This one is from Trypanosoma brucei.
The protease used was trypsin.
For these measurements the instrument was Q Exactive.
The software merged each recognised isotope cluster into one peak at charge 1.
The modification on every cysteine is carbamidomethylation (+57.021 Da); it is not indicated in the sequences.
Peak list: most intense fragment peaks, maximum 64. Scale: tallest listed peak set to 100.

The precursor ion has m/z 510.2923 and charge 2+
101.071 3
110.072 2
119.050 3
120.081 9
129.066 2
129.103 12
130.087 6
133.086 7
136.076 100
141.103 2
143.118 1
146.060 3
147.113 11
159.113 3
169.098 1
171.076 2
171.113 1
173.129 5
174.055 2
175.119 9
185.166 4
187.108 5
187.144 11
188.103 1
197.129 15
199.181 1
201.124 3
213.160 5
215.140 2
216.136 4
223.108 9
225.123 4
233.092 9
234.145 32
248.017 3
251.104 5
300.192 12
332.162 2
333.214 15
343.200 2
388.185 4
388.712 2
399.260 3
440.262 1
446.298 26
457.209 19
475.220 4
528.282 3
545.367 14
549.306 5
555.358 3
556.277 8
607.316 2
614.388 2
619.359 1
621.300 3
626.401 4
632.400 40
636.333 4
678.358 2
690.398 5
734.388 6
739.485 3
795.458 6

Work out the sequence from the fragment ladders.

Precursor: m/z 510.2923; charge: 2+; neutral mass: 1018.570 Da.

We read the y series from the C-terminus, starting from water plus a proton (19.018):
y1 147.113: +128.095 = K
y2 234.145: +87.032 = S
y3 333.214: +99.069 = V
y4 446.298: +113.084 = L/I
y5 545.367: +99.069 = V
y6 632.400: +87.033 = S
y7 795.458: +163.058 = Y
The gap from the last y ion to the whole peptide (MH+) is 224.12, which corresponds to an open gap

With a proton (1.007) as the starting point, the b ladder from the N-terminus reads:
b 225.123: +224.116 = an open gap
b 388.185: +163.062 = Y
b 475.220: +87.035 = S

From these steps alone: <gap 224.116>YSVLVSK. L = Leu or Ile.

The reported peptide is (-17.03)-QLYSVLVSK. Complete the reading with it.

Gap 224.116 -> (-17.03)-QL (224.116)
The peptide's calculated mass is 1018.570 Da.

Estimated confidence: 0.99
Peak annotations: immonium Q 101.071 | y1-H2O 129.103 | y1-NH3 130.087 | immonium Y 136.076 | y1 147.113 | internal SV-CO 159.113 | internal SV-H2O 169.098 | internal VL-CO 185.166 | internal SV 187.108 | a2 197.129 | internal VL 213.160 | y4-NH3²⁺ 215.140 | y2-H2O 216.136 | internal YS-CO 223.108 | b2 225.123 | internal YS-H2O 233.092 | y2 234.145 | internal YS 251.104 | internal SVL 300.192 | y3 333.214 | b3 388.185 | internal SVLV 399.260 | y4 446.298 | b4-H2O 457.209 | b4 475.220 | y5 545.367 | b5-H2O 556.277 | y6-H2O 614.388 | y6 632.400 | y7 795.458